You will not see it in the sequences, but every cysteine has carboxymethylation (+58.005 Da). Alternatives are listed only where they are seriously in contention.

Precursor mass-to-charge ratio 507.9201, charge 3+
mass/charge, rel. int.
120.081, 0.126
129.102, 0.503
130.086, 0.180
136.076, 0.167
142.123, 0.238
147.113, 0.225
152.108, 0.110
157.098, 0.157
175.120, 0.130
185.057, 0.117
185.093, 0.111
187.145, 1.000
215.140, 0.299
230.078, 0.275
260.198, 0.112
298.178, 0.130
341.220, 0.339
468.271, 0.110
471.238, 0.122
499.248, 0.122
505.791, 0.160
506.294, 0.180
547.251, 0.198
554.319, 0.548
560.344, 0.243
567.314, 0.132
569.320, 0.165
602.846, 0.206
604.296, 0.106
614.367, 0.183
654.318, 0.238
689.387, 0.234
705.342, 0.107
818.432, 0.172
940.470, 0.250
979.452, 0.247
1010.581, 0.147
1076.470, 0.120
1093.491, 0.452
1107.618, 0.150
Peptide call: LTTINCEEGDKLK
Conf.: 99%
PTMs: only the fixed ones
Elemental formula: C63H108N16O25S
Mass error: -0.5 ppm
Matched intensity: 49%
Bond coverage: 8 of 12
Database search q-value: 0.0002
Source protein: Gamma-interferon-inducible protein 16 (IFI16, Q16666)
Position in protein: 722-734
Precursor neutral mass: 1520.738 Da
Explained peaks: [(147.113, "y1"), (260.198, "y2"), (560.344, "y5"), (689.387, "y6"), (818.432, "y7"), (979.452, "y8"), (1093.491, "y9"), (547.251, "y9^2"), (654.318, "y11^2"), (215.140, "b2"), (129.102, "y1-H2O"), (130.086, "y1-NH3"), (1076.470, "y9-NH3"), (298.178, "b3-H2O"), (187.145, "a2")]

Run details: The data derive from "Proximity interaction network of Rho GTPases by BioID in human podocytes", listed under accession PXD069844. The sample was prepared from Homo sapiens. Sample details: material: immortalized podocytes, streptavidin pulldown; treatment: BioID bait Rac1; genotype: wild type. Digestion protease: trypsin. MS instrument: Orbitrap Fusion.